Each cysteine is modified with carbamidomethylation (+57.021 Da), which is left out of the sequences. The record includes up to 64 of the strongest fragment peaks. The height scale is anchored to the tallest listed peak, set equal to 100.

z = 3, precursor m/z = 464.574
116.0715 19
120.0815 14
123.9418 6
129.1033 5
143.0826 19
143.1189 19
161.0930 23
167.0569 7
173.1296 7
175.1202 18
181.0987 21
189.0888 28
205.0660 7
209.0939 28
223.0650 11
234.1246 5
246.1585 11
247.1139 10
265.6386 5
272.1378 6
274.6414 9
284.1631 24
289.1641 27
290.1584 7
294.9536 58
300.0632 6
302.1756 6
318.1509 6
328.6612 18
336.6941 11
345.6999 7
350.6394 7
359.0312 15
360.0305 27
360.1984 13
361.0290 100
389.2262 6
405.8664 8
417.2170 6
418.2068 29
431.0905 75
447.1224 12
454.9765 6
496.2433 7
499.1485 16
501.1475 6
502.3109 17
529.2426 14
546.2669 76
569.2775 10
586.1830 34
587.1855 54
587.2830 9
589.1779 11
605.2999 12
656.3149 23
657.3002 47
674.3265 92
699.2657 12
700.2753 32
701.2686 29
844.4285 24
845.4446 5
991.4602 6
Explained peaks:
mz,ion
175.12,y1 +R
289.16,y2 +N
418.21,y3 +E
546.27,y4 +Q
674.33,y5 +Q
844.43,y7 +GI
991.46,y8 +M[Oxidation]
496.24,y8^2+
189.09,b2 +ST
302.18,b3 +L
605.30,b6 +VM[Oxidation]G
272.14,y2-17
529.24,y4-17
656.31,y5-18
657.30,y5-17
328.66,y5-18^2+
284.16,b3-18
587.28,b6-18
161.09,a2
318.15,internal-M[Oxidation]GI
360.20,internal-LVM[Oxidation]
417.22,internal-LVM[Oxidation]G
Match: STLVM[Oxidation]GIQQENR
Confidence in the match: almost certain
PTMs: oxidation on M5; Molecular formula: C56H98N18O21S; Calculated monoisotopic mass: 1390.6875 Da; Source protein: FGFR1 oncogene partner 2 (FGFR1OP2, Q9NVK5); Protein's organism: Homo sapiens

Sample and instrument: The origin of the sample is Homo sapiens. Proteolysis was carried out with trypsin. The fragmentation method was HCD.